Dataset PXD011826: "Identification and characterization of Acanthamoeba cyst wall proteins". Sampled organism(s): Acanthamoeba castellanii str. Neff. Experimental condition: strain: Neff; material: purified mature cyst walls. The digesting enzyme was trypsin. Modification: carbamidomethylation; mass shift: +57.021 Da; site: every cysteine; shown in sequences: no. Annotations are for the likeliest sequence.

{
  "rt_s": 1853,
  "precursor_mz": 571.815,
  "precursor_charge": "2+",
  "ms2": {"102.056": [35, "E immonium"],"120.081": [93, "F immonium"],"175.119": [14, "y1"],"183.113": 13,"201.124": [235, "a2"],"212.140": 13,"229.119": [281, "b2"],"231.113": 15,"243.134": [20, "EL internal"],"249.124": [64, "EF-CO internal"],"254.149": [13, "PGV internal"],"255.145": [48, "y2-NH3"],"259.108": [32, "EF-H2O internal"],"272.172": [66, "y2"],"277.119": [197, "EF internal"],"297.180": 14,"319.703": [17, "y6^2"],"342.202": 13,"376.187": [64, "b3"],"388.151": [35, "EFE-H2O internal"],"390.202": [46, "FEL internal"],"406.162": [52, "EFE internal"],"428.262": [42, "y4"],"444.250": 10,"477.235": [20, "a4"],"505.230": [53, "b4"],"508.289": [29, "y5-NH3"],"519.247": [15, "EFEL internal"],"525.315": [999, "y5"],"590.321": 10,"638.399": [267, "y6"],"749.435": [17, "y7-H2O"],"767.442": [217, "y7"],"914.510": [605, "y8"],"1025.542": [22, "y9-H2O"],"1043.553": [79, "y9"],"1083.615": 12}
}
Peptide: VEFELPGVPR
Reliability: 0.50
Close rivals: VEFEIPGVPR [0.50]
Precursor neutral mass: 1141.615 Da